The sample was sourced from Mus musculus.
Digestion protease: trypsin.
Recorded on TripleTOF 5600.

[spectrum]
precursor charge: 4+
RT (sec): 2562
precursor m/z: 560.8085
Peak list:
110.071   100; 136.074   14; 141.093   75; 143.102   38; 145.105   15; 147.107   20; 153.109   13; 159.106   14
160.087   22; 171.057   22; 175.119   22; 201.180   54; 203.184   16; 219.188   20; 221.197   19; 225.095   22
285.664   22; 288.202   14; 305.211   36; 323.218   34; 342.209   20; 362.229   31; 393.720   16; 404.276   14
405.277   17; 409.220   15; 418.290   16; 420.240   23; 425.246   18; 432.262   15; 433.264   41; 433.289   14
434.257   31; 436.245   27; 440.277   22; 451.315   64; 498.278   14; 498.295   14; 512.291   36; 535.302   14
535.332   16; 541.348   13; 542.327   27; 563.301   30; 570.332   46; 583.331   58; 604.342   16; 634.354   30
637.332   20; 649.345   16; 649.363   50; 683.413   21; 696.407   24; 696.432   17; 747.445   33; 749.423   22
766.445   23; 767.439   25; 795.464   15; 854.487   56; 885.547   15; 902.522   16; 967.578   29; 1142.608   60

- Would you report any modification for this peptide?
  Yes, it bears an iTRAQ 8-plex tag on the N-terminus.

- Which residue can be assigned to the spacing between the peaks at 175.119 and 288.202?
  The separation is 113.083, consistent with leucine or isoleucine (L/I) at residue mass 113.084.

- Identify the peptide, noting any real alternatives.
    (+304.21)-GAHLTTQEMLSALASHIR (confidence 99%)

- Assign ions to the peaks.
  * 175.119 = y_1
* 288.202 = y_2
* 512.291 = y_4
* 583.331 = y_5
* 696.407 = y_6
* 767.439 = y_7
* 854.487 = y_8
* 967.578 = y_9
* 362.229 = b_1
* 433.264 = b_2
* 570.332 = b_3
* 285.664 = b_3²⁺
* 683.413 = b_4
* 342.209 = b_4²⁺
* 1142.608 = b_8
* 637.332 = b_9²⁺
* 766.445 = b_5-H2O
* 434.257 = b_6-H2O²⁺
* 498.278 = b_7-H2O²⁺
* 563.301 = b_8-NH3²⁺
* 405.277 = a_2
* 542.327 = a_3
* 225.095 = int SH
* 409.220 = int LASH
* 110.071 = H immonium
* 305.211 = cleaved tag

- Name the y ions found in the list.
  y1, y2, y4, y5, y6, y7, y8 and y9.